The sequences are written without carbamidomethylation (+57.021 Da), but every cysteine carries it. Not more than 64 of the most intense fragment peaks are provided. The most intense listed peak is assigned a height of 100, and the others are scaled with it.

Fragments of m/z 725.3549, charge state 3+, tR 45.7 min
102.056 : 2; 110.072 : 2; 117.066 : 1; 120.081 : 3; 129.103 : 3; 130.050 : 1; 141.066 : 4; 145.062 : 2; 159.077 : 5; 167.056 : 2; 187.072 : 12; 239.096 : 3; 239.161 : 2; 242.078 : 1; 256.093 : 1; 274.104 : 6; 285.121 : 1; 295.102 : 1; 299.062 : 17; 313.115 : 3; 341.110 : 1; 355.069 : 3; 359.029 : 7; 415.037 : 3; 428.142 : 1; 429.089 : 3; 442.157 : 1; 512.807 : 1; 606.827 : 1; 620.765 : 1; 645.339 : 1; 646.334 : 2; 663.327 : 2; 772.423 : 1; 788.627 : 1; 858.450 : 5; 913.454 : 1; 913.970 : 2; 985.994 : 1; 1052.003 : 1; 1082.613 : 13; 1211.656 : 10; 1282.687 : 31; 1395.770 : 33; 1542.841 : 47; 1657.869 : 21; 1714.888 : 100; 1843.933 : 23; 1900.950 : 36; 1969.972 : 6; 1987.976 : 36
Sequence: ADSGEGDFLAEGGGVRGPRVVE (99%)
Modified residues: none; Error: +1.3 ppm; Cleavages seen: 11 of 21; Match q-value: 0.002; Source protein: Fibrinogen alpha chain (FGA, P02671); Position in protein: 20-41; Species: Homo sapiens; Observed mass: 2173.043 Da
Peaks accounted for: {"y11": 1082.613, "y12": 1211.656, "y13": 1282.687, "y14": 1395.770, "y15": 1542.841, "y16": 1657.869, "y17": 1714.888, "y18": 1843.933, "y19": 1900.950, "y20": 1987.976, "y21++": 1052.003, "b2": 187.072, "b3": 274.104, "y1-H2O": 130.050, "y18-H2O++": 913.454, "y20-H2O": 1969.972, "y20-NH3++": 985.994, "b3-H2O": 256.093, "b4-H2O": 313.115, "b5-H2O": 442.157, "a2": 159.077, "internal SG-CO": 117.066, "internal SG": 145.062, "E immonium": 102.056, "F immonium": 120.081}

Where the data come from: The analysed material came from Homo sapiens. Sample details: material: blood plasma; extract: acetonitrile precipitation and HLB solid-phase extraction (peptides). The samples were not digested with a protease. Acquisition was done on Q Exactive.